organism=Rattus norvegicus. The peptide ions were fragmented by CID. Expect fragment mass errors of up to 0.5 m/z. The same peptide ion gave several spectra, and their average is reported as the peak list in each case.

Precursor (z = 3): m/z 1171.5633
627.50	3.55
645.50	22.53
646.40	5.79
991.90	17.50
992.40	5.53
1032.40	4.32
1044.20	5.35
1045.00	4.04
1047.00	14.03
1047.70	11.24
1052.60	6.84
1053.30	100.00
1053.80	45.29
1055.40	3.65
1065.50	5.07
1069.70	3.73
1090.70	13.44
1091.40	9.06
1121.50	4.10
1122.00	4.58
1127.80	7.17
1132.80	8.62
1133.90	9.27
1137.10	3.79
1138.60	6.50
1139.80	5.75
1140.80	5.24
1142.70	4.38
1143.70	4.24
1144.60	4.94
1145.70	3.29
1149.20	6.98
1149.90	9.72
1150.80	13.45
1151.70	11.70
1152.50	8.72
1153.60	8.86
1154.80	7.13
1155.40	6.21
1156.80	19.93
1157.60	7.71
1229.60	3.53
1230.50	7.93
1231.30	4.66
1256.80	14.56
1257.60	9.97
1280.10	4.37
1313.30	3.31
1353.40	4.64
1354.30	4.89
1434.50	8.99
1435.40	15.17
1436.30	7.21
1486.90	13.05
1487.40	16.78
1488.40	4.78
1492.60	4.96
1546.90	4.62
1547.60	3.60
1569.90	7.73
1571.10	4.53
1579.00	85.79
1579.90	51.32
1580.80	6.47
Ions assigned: 645.50 y_5; 646.40 y_5 M+1; 991.90 y_26^3+; 1044.20 y_18^2+; 1053.30 y_28^3+; 1065.50 y_9; 1090.70 y_29^3+; 1156.80 y_20^2+; 1353.40 y_23^2+; 1434.50 b_26^2+; 1486.90 y_26^2+; 1492.60 y_12; 1579.00 y_28^2+
Top hit: DQIPSPGLM(+15.99)VFPKPPTALDYTYSMSDPHTYK
Chance of being right: 90%
Modifications: oxidation on M9
Formula: C160H238N36O49S2
Share of listed intensity explained: 41%
Cleavages seen: 9 of 30
Protein match: Sodium/potassium-transporting ATPase subunit beta-3 (Atp1b3, Q63377)
Species: Rattus norvegicus
Order taken from the database: D1-Q2, P4-S5, P6-L8, M9-F11, P12-K13, P14-D19, Y20-Y22, S23-D26, P27-K31